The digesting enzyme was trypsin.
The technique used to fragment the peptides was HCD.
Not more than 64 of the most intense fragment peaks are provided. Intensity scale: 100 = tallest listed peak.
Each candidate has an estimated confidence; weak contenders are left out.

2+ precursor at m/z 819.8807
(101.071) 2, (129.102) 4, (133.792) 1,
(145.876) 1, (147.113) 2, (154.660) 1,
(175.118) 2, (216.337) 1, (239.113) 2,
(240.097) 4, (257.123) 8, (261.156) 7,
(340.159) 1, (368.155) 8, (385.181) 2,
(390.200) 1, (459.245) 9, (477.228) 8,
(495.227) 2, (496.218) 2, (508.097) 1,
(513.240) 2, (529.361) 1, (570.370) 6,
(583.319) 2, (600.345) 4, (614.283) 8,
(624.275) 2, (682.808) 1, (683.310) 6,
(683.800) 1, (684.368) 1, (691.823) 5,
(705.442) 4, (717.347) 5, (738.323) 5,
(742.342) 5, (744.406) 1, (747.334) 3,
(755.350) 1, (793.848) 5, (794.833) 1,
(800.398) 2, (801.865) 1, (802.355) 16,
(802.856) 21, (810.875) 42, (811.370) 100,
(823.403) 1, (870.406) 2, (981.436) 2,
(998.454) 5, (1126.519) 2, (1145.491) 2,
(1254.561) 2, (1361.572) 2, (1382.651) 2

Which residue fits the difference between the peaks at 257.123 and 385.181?
The distance between the peaks is 128.058, which fits the residue mass of glutamine (Q), 128.059.

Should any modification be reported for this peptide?
Negative.

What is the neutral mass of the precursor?
The calculation (m/z − 1.00728) × 2 returns 1637.747 Da.

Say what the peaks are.
- y1 +K, 147.113
- y2 +N, 261.156
- y3 +E, 390.200
- y4 +S, 477.228
- y5 +H, 614.283
- y6 +Q, 742.342
- y7 +Q, 870.406
- y8 +Q, 998.454
- y9 +Q, 1126.519
- y10 +Q, 1254.561
- y11 +Q, 1382.651
- y11++, 691.823
- b2 +QQ, 257.123
- b3 +Q, 385.181
- b4 +Q, 513.240
- y1-H2O, 129.102
- y8-NH3, 981.436
- y11-H2O++, 682.808
- y11-NH3++, 683.310
- y12-NH3++, 747.334
- b2-H2O, 239.113
- b2-NH3, 240.097
- b3-NH3, 368.155
- b4-H2O, 495.227
- b4-NH3, 496.218
- b5-NH3, 624.275
- b9-NH3, 1145.491
- b11-NH3, 1361.572
- b12-NH3++, 738.323
- a1, 101.071
- precursor-H2O++, 810.875
- precursor-NH3++, 811.370

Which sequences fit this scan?
QQQQQQQQHSENK (prob. 99%)